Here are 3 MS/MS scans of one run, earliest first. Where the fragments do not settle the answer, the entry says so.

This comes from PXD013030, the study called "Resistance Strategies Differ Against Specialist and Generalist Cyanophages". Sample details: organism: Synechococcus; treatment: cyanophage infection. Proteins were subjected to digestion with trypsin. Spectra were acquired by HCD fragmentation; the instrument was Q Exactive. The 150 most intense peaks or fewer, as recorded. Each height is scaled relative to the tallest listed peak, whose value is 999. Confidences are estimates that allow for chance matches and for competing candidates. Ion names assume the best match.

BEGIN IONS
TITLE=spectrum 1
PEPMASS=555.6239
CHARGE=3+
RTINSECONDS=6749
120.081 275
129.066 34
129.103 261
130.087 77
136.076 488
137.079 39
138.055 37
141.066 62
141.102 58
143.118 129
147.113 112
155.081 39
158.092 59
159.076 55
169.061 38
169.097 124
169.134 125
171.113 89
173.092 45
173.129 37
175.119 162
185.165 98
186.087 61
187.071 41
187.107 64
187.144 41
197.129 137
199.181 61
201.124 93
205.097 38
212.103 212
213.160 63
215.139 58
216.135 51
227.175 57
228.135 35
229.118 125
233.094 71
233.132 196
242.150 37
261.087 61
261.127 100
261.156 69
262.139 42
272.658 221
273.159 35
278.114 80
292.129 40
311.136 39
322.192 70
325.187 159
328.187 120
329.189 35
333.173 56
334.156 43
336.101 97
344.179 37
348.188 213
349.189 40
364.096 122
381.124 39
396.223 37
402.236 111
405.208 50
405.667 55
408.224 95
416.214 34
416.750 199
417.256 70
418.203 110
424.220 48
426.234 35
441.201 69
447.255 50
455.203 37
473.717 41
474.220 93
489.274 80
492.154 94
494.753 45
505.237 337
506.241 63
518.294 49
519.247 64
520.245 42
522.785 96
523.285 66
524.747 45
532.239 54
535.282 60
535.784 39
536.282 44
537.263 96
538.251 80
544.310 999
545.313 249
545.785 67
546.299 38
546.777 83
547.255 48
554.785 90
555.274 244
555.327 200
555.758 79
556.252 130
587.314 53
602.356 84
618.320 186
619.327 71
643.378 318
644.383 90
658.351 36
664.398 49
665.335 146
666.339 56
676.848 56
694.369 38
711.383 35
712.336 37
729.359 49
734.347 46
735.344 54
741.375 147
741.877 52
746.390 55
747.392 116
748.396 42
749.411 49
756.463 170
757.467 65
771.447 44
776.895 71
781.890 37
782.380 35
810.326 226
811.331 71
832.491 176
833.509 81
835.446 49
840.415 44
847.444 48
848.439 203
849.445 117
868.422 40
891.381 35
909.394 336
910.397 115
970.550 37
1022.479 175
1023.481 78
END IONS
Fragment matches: y1-H2O+ (129.103), y1-NH3+ (130.087), imm Y (136.076), imm Y isotope (137.079), y1+ (147.113), y2-NH3+ (187.107), b2+ (216.135), y3+ (261.156), y6++ (272.658), y6++ isotope (273.159), y7++ (322.192), DVI internal (328.187), DVI internal isotope (329.189), y4+ (348.188), y4+ isotope (349.189), b7++ (405.667), y5+ (447.255), b8++ (455.203), b5+ (532.239), y6+ (544.310), y6+ isotope (545.313), y7+ (643.378), y7+ isotope (644.383), y8+ (756.463), y8+ isotope (757.467), b7+ (810.326), b7+ isotope (811.331), b8-H2O+ (891.381), b8+ (909.394), b8+ isotope (910.397), y10+ (970.550), b9+ (1022.479), b9+ isotope (1023.481)
Match: SKNN(deam)SYDVIVPVSGGK
Probability: 50%
Alternative assignments: SKN(deam)NSYDVIVPVSGGK (45%)
The peaks do not settle the modification site.

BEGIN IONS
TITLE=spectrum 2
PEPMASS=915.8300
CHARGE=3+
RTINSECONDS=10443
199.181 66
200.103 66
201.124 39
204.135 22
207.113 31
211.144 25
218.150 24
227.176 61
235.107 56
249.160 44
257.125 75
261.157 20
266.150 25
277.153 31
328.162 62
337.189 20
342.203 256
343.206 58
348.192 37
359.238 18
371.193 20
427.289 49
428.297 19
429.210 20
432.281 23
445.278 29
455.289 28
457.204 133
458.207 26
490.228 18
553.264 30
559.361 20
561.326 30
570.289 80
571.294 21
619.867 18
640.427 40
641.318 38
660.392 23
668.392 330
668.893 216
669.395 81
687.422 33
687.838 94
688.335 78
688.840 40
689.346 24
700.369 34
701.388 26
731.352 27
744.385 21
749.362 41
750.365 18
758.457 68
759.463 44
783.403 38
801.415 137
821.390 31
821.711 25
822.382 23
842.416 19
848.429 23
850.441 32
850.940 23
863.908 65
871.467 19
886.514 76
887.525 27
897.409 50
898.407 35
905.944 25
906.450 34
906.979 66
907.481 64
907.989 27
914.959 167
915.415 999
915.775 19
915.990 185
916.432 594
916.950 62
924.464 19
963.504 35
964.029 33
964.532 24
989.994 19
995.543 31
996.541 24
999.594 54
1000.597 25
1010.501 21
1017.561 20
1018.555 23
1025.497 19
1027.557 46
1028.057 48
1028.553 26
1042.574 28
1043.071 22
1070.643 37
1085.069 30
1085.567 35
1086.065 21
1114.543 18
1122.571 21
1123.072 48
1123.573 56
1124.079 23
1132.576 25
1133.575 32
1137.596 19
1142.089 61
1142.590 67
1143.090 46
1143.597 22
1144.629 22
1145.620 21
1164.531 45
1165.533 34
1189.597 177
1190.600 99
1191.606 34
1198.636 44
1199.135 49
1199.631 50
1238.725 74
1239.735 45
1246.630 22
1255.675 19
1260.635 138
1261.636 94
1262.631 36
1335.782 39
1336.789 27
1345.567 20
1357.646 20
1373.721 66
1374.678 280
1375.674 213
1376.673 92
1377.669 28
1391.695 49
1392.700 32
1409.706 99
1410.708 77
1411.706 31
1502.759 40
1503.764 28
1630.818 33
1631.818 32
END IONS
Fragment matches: a2+ (249.160), PPA internal (266.150), b2+ (277.153), QAQ internal (328.162), PPAA internal (337.189), y3+ (359.238), EIGA internal (371.193), QAQT internal (429.210), y5+ (559.361), y12++ (619.867), y13++ (668.392), y13++ isotope (668.893), y13++ 2nd isotope (669.395), y6+ (687.422), y7+ (758.457), y7+ isotope (759.463), y8+ (886.514), y8+ isotope (887.525), y9+ (999.594), y9+ isotope (1000.597), y21++ (1042.574), y21++ isotope (1043.071), y10+ (1070.643), b22-NH3++ (1085.069), b22-NH3++ isotope (1085.567), b22-NH3++ 2nd isotope (1086.065), b10+ (1137.596), y12+ (1238.725), y12+ isotope (1239.735), y13+ (1335.782), y13+ isotope (1336.789), b14-H2O+ (1391.695), b14-H2O+ isotope (1392.700), b14+ (1409.706), b14+ isotope (1410.708), b14+ 2nd isotope (1411.706)
Match: YLEGVVPHEIGAGSPPAALQAQTVLAR isolated at M+1
Probability: 90%
Alternative assignments: none close
Molecular formula: C123H198N34O37
Explained intensity: 21%
Cleavages seen: 12 of 26

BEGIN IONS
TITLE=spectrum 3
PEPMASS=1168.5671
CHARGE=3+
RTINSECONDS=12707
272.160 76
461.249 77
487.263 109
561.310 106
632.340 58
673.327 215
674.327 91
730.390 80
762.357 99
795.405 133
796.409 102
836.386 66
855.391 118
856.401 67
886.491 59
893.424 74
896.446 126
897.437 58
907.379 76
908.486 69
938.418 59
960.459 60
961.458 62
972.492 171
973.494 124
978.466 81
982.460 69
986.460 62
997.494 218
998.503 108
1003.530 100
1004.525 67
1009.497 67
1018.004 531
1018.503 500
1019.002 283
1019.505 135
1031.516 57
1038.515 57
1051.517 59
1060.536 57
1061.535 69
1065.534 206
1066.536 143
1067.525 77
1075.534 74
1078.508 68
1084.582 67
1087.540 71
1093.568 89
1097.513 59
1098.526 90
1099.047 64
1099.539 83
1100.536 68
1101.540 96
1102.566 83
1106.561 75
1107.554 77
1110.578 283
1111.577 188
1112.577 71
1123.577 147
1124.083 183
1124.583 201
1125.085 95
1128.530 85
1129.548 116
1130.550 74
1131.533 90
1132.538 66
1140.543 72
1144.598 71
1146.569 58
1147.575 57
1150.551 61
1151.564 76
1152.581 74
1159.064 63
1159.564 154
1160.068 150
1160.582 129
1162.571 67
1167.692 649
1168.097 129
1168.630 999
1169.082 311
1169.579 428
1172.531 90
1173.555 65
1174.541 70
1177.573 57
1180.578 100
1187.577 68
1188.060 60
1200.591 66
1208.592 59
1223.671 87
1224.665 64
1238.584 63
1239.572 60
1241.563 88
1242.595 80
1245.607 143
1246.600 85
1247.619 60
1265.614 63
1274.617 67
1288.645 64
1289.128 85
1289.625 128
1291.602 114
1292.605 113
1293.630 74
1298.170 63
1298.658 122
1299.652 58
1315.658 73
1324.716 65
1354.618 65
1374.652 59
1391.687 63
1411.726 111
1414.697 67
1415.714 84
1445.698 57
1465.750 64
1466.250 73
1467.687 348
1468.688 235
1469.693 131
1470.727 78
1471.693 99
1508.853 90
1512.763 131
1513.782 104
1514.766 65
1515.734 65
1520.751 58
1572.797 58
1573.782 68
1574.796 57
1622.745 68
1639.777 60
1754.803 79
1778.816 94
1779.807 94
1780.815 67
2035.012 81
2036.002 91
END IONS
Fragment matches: y5+ (561.310), y6+ (632.340), y7+ (795.405), y7+ isotope (796.409), y8+ (896.446), b7+ (907.379), y18-H2O++ (960.459), y9+ (997.494), y9+ isotope (998.503), y19-NH3++ (1009.497), y19++ (1018.004), y19++ isotope (1018.503), y19++ 2nd isotope (1019.002), y19++ 3rd isotope (1019.505), y20-H2O++ (1065.534), y10-NH3+ (1093.568), y21-NH3++ (1101.540), y10+ (1110.578), y10+ isotope (1111.577), y10+ 2nd isotope (1112.577), b22-NH3++ (1188.060), y11+ (1223.671), y11+ isotope (1224.665), y25-H2O++ (1289.128), y25-H2O++ isotope (1289.625), y25++ (1298.170), y12+ (1324.716), b12+ (1354.618), y13+ (1411.726), b13+ (1467.687), b13+ isotope (1468.688), b13+ 2nd isotope (1469.693), y19+ (2035.012), y19+ isotope (2036.002)
Match: C(cam)VGFEQWPAAHALPPDADQSTILTTYASEVAR isolated at M+2
Probability: 90%
Alternative assignments: none close
Molecular formula: C155H233N41O50S
Explained intensity: 30%
Cleavages seen: 12 of 31